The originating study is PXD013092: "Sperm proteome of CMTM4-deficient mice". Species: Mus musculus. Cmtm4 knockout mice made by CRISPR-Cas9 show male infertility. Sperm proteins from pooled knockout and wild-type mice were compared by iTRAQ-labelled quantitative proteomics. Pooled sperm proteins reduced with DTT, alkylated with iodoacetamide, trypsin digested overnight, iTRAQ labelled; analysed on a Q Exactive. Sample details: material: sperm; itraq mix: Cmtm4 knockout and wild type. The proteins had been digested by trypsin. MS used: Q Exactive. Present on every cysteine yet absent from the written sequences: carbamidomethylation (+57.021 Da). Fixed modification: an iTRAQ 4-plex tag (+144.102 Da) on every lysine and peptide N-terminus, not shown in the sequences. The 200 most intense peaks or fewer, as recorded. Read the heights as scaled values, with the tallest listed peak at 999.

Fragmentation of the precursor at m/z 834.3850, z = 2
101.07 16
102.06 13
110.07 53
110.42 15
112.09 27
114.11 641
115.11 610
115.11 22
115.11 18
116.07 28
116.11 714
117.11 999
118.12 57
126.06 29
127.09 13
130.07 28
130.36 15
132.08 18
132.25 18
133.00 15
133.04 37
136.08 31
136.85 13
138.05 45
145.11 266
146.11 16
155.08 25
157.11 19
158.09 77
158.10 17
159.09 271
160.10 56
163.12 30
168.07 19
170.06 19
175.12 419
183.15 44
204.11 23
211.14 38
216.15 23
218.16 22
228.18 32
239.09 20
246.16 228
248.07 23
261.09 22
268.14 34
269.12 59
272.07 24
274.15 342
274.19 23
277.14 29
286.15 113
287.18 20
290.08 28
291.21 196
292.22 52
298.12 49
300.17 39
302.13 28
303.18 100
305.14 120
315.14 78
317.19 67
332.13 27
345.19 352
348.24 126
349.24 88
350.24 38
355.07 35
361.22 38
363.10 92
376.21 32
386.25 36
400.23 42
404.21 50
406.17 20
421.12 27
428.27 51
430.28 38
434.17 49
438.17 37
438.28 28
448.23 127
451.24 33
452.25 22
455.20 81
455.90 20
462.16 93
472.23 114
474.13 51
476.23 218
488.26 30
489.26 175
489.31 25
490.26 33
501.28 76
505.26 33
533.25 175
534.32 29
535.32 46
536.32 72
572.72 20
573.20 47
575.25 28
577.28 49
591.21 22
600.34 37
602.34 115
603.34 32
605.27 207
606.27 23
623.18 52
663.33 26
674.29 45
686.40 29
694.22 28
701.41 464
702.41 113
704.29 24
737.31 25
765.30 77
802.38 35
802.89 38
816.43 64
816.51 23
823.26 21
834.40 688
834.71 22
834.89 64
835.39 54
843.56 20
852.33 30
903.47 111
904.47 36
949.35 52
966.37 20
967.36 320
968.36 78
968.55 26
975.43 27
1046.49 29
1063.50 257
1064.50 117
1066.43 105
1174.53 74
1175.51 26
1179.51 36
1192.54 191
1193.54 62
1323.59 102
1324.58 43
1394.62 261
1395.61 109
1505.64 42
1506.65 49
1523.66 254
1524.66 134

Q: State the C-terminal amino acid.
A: It is arginine (R).

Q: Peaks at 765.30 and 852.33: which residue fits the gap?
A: A gap of 87.03 fits serine (S), residue mass 87.03.

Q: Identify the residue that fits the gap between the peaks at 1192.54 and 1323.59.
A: Spacing 131.05 -> methionine (M), residue mass 131.04.

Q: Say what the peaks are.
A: 101.07 [imm. Q], 102.06 [imm. E], 112.09 [imm. R-NH3], 114.11 [reporter], 115.11 [reporter], 115.11 [reporter], 115.11 [reporter], 116.11 [reporter], 117.11 [reporter], 118.12 [reporter iso1], 133.04 [imm. C(cam)], 145.11 [whole tag], 146.11 [whole tag iso1], 157.11 [y1-H2O], 158.09 [y1-NH3], 159.09 [imm. W], 160.10 [imm. W iso1], 175.12 [y1], 246.16 [a1], 248.07 [CS internal], 261.09 [ME internal], 272.07 [EC-H2O internal], 274.15 [b1], 286.15 [y2-NH3], 290.08 [EC internal], 300.17 [IW internal], 302.13 [SDV internal], 303.18 [y2], 315.14 [WQ internal], 317.19 [a2], 332.13 [AME internal], 345.19 [b2], 363.10 [CSD internal], 421.12 [MEC internal], 448.23 [a3], 462.16 [CSDV internal], 472.23 [y3-NH3], 476.23 [b3], 489.26 [y3], 490.26 [y3 iso1], 577.28 [a4], 602.34 [y4], 603.34 [y4 iso1], 605.27 [b4], 606.27 [b4 iso1], 701.41 [y5], 702.41 [y5 iso1], 737.31 [a5], 765.30 [b5], 852.33 [b6], 903.47 [y7], 904.47 [y7 iso1], 949.35 [b7-H2O], 967.36 [b7], 968.36 [b7 iso1], 1063.50 [y8], 1064.50 [y8 iso1], 1066.43 [b8], 1174.53 [y9-H2O], 1175.51 [y9-NH3], 1179.51 [b9], 1192.54 [y9], 1193.54 [y9 iso1], 1323.59 [y10], 1394.62 [y11], 1395.61 [y11 iso1]

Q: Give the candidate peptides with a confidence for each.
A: EAMECSDVIWQR - secure